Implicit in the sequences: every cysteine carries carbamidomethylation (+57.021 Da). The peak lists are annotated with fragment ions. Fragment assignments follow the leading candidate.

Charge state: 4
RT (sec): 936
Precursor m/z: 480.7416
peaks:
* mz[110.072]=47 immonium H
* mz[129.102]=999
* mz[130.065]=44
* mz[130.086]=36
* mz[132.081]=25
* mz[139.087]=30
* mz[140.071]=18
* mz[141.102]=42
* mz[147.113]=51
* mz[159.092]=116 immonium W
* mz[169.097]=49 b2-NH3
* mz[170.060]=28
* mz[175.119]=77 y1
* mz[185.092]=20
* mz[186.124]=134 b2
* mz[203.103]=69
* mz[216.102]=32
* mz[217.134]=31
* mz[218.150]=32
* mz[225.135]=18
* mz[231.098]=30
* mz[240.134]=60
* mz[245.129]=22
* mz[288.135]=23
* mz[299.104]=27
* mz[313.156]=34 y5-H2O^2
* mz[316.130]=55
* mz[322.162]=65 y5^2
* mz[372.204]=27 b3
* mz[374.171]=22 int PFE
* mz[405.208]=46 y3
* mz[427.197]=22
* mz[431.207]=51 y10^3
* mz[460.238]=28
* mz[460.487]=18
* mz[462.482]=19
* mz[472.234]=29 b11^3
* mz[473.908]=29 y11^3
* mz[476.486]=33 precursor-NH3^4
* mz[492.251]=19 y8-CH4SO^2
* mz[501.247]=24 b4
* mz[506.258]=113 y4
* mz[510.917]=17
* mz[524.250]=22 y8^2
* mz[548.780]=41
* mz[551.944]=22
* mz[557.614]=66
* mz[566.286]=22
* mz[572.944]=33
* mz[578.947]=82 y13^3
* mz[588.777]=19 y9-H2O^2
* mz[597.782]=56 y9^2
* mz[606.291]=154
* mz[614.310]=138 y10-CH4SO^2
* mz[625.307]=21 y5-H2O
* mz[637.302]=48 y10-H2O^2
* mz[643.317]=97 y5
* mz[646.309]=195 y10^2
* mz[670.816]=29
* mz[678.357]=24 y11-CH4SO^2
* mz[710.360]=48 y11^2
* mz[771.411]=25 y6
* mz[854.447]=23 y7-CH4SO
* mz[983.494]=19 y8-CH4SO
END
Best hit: GKWEKPFEM[+15.9949]KHTTER - 0.99
Mods: oxidation on M9; Molecular formula: C85H130N24O25S; Mass error: +0.7 ppm; Explained intensity: 44%; Cleavages seen: 11 of 14; Protein: Alpha-1-antiproteinase (SERPINA1, P34955); Position in protein: 214-228; Neutral mass: 1918.937 Da; Order taken from the database: G1-K2, E8-M9, T13-E14

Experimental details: Species listed for the study: Homo sapiens and Mycobacterium tuberculosis H37Rv. Conditions of this sample: material: exhaled breath condensate; extract: total protein, trypsin digest. Enzyme used for proteolysis: trypsin. Source instrument: Q Exactive HF-X.